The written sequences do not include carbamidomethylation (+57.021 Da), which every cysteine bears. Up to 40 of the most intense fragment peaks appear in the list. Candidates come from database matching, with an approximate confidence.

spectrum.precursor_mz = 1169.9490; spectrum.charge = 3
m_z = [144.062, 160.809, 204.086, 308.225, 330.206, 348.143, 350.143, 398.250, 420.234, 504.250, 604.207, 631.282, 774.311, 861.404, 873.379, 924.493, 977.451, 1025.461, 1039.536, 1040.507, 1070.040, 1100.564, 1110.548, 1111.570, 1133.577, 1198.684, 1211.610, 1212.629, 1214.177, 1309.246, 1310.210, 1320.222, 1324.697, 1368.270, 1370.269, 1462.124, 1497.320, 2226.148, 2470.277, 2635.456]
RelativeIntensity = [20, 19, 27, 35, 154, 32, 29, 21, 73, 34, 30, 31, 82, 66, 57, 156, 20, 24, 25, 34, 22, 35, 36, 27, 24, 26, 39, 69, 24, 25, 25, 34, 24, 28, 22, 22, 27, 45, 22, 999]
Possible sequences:
- VASEEEEVPLVVYLKENAALLTAN[+0.9840]GLHLSQNR (prob. 90%)
Molecular formula: C154H251N41O52; Monoisotopic mass: 3506.8257 Da; Precursor mass error: -0.1 ppm; Bonds covered: 8 of 31; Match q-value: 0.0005; From protein: Synaptopodin (SYNPO, Q8N3V7); Protein positions: 261-292; Organism: Homo sapiens; Observed mass: 3506.825 Da; Order not shown by the fragments: V1-E7, P9-L20, G25-L28, S29-R32
Labelled peaks: y4 at 504.250, b7 at 774.311, b8 at 873.379, y8 at 924.493, y9 at 1039.536, y10 at 1110.548, y11 at 1211.610, y24-18^2 at 1309.246, y12 at 1324.697, y24 at 2635.456

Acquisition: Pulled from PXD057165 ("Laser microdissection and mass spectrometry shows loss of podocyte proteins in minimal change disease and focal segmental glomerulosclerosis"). Organism(s): Homo sapiens. Sample conditions: material: kidney glomeruli (laser-microdissected, FFPE biopsy); clinical group: minimal change disease. Digestion protease: trypsin. The instrument used was Q Exactive.